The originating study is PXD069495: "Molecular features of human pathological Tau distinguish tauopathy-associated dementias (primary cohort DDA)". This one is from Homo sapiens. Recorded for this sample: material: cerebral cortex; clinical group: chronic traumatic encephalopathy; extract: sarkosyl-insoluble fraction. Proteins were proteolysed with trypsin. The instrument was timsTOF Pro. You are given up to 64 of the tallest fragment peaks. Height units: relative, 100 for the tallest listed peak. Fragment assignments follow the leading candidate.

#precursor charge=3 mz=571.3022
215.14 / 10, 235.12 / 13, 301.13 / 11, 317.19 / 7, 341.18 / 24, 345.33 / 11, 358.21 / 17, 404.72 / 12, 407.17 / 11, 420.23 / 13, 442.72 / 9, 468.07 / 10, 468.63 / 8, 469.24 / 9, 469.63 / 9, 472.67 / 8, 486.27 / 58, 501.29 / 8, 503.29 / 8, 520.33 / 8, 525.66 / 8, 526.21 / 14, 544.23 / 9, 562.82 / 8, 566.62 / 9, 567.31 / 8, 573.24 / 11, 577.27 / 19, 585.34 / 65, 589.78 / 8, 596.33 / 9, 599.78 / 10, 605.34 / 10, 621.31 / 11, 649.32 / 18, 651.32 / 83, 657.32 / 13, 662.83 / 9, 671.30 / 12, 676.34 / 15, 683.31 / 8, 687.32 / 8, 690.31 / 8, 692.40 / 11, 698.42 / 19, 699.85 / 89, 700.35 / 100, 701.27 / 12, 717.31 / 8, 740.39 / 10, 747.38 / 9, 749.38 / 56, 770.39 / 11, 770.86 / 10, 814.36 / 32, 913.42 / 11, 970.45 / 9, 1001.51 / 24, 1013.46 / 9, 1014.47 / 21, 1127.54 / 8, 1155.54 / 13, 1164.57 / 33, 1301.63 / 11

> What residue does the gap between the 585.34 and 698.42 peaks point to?
The match is leucine or isoleucine (L/I): gap 113.08, residue mass 113.08.

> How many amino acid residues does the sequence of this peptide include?
It contains 15 residues.

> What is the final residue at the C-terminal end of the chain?
Lysine, written K.

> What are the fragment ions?
215.14  b2
235.12  y5-NH3^2
301.13  internal HY
341.18  y3-NH3
358.21  y3
469.24  y5-NH3
486.27  y5
585.34  y6
651.32  y11^2
698.42  y7
699.85  y12^2
700.35  y12^2 isotope
701.27  internal PHYC[+71.0371]E
749.38  y13^2
814.36  internal PHYC[+71.0371]EL
1001.51  y9
1014.47  b8
1127.54  b9
1164.57  y10
1301.63  y11

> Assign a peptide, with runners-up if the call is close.
TLVPHYC[+71.0371]ELVGANPK
How sure: 99%
Other candidates: nothing close

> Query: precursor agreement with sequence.
m/z calculated: 571.2994. Resulting error: +4.9 ppm.